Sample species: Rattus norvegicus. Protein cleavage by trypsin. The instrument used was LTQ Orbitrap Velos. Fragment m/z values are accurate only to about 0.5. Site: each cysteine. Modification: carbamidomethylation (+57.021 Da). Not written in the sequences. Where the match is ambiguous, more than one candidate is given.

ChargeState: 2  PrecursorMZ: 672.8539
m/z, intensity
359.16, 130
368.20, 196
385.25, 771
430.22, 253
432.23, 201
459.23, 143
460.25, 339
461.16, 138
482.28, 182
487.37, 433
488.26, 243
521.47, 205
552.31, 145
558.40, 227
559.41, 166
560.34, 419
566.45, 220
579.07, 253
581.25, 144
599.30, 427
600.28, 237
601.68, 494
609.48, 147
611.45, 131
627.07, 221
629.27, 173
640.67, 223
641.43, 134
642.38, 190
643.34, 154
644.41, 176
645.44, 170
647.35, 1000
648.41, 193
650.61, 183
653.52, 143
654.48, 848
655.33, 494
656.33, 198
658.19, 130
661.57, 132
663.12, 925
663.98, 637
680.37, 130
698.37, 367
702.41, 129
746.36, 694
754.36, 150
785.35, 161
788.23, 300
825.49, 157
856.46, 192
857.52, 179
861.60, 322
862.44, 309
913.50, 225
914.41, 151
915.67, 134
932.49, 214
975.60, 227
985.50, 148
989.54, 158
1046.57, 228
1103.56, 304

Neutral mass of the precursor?
M = (m/z − 1.00728) × 2 = 1343.693 Da.

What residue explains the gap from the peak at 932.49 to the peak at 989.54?
For a gap of 57.05, the match is glycine (G), with residue mass 57.02.

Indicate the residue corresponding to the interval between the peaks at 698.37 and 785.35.
A difference of 86.98 is observed; it matches serine (S), residue mass 87.03.

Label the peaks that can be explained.
y4 at 432.23; y6 +GA at 560.34; y7 +S at 647.35; y8 +V at 746.36; y9 +W at 932.49; y10 +G at 989.54; y11 +G at 1046.57; y12 +G at 1103.56; y12^2 at 552.31; b7 at 599.30; b8 +V at 698.37; b9 +S at 785.35; b11 +GA at 913.50; b7-18 at 581.25; b8-18 at 680.37; a6 at 385.25; y7 13C at 648.41; b11 13C at 914.41

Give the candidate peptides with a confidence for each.
AAVGGGWVSGASVAR
Probability correct: 99%

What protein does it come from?
Retinal guanylyl cyclase 1 (Gucy2e, P51840), residues 369 to 383.